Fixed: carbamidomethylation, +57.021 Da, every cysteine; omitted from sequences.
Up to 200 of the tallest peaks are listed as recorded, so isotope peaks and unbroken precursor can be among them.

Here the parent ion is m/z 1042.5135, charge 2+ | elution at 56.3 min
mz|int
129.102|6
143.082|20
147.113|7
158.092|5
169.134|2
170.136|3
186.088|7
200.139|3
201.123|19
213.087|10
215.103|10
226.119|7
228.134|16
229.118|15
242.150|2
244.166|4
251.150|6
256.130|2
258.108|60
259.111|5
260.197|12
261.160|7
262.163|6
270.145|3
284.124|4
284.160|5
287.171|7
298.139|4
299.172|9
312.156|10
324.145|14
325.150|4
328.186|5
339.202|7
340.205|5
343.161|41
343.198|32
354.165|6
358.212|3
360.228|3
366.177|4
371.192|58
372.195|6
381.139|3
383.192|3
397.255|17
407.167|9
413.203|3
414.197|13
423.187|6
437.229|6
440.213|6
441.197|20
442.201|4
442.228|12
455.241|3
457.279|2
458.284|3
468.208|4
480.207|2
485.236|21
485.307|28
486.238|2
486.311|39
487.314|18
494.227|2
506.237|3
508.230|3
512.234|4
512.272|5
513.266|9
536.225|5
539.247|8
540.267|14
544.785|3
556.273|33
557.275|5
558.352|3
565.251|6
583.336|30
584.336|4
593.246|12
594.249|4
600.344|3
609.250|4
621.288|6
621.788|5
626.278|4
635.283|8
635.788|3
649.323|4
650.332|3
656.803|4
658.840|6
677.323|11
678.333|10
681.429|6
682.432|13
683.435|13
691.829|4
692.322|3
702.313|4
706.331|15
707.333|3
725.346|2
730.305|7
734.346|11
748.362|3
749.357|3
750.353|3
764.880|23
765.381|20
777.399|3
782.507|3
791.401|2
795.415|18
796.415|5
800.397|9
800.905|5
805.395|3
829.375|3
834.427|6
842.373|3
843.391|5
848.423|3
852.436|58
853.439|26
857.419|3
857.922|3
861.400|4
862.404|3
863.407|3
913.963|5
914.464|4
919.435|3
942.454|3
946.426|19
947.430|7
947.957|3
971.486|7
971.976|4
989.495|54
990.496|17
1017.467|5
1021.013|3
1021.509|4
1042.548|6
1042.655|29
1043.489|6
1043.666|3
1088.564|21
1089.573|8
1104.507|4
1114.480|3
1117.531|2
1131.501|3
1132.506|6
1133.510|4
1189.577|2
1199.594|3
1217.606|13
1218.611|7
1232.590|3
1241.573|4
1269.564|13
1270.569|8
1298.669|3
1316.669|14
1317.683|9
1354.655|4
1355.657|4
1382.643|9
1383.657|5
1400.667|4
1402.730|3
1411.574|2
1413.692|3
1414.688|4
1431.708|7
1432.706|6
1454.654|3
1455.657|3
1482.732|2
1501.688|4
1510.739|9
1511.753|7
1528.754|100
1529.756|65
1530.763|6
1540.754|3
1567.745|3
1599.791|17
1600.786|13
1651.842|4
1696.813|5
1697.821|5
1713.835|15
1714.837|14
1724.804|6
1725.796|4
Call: (+43.01)-VDINAPDVEVHGPDWHLK
Confidence: 99%
Mods: carbamylation on the N-terminus
Error: +0.1 ppm
Explained intensity: 66%
Order taken from the database: P13-D14
Fragment assignments: {"129.102": "y1-H2O", "143.082": "b1", "147.113": "y1", "158.092": "internal NA-CO", "186.088": "internal NA", "200.139": "internal IN-CO", "201.123": "internal DI-CO", "213.087": "internal PD", "215.103": "internal DV", "228.134": "internal IN", "229.118": "internal DI", "251.150": "internal HL", "258.108": "b2", "259.111": "b2 iso1", "260.197": "y2", "284.124": "internal APD", "299.172": "internal INA", "312.156": "internal PDV", "324.145": "internal WH", "325.150": "internal WH iso1", "328.186": "internal VEV", "343.161": "internal DIN", "343.198": "a3", "366.177": "internal EVH", "371.192": "b3", "372.195": "b3 iso1", "383.192": "internal APDV", "397.255": "y3", "407.167": "internal HGPD", "414.197": "internal DINA", "437.229": "internal WHL", "441.197": "internal PDVE", "442.201": "internal PDVE iso1", "468.208": "b4-NH3", "485.236": "b4", "486.238": "b4 iso1", "536.225": "internal PDWH", "539.247": "b5-NH3", "540.267": "internal PDVEV", "544.785": "y9++", "556.273": "b5", "557.275": "b5 iso1", "583.336": "y4", "584.336": "y4 iso1", "658.840": "y11++", "677.323": "internal PDVEVH", "764.880": "y13++", "765.381": "y13++ iso1", "777.399": "y6-H2O", "791.401": "y14-H2O++", "795.415": "y6", "796.415": "y6 iso1", "800.397": "y14++", "800.905": "y14++ iso1", "834.427": "y7-H2O", "848.423": "y15-H2O++", "852.436": "y7", "853.439": "y7 iso1", "857.419": "y15++", "857.922": "y15++ iso1", "913.963": "y16++", "914.464": "y16++ iso1", "989.495": "y8", "990.496": "y8 iso1", "1088.564": "y9", "1089.573": "y9 iso1", "1199.594": "y10-H2O", "1217.606": "y10", "1218.611": "y10 iso1", "1232.590": "b11", "1298.669": "y11-H2O", "1316.669": "y11", "1317.683": "y11 iso1", "1413.692": "y12-H2O", "1414.688": "y12-H2O iso1", "1431.708": "y12", "1432.706": "y12 iso1", "1501.688": "b14", "1510.739": "y13-H2O", "1511.753": "y13-H2O iso1", "1528.754": "y13", "1529.756": "y13 iso1", "1530.763": "y13 iso2", "1599.791": "y14", "1600.786": "y14 iso1", "1696.813": "y15-NH3", "1697.821": "y15-NH3 iso1", "1713.835": "y15", "1714.837": "y15 iso1"}

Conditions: The sample was obtained from Homo sapiens. Sample conditions: clinical group: histologically normal; time: adult; material: CD4+ T cells; extract: basic reversed-phase peptide fractionation; method: basic reversed-phase fractionation, LTQ Orbitrap Elite; fraction: 04. Proteins were digested with trypsin. Spectra were acquired by HCD fragmentation.